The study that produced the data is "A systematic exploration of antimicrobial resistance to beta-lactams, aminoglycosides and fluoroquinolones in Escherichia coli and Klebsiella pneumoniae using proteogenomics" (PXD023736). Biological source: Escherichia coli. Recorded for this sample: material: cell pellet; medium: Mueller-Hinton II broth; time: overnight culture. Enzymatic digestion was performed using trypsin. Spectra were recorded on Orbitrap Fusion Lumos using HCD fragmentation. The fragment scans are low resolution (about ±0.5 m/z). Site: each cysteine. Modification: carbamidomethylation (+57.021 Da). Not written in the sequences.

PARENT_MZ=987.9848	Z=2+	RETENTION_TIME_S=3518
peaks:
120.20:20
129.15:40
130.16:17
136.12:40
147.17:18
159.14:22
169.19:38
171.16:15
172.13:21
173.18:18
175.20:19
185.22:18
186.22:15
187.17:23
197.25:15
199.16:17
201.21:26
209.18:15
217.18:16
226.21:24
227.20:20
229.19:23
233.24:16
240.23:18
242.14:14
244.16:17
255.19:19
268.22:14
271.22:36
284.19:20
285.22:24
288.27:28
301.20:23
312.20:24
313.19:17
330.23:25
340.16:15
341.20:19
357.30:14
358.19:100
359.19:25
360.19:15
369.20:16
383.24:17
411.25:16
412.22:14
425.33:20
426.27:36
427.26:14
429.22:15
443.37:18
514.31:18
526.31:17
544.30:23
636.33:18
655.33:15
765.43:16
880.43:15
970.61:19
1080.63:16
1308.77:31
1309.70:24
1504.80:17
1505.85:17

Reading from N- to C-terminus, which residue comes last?
K, lysine.

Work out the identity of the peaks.
129.15 (y1-H2O+), 147.17 (y1+), 159.14 (a2+), 169.19 (b2-H2O+), 187.17 (b2+), 284.19 (b3-NH3+), 301.20 (b3+), 330.23 (a4+), 340.16 (b4-H2O+), 341.20 (b4-NH3+), 358.19 (b4+), 359.19 (b4+ iso1), 443.37 (a5+), 636.33 (y6+), 765.43 (y7+), 880.43 (y8+), 1080.63 (y10+), 1308.77 (y12+), 1309.70 (y12+ iso1), 1504.80 (y14+), 1505.85 (y14+ iso1)

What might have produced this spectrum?
DANGIPVPMTVDESIASMK
Posterior probability: 99%

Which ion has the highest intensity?
For m/z 358.19, the assignment is b4+: the first 4 residues (DANG), charge 1+.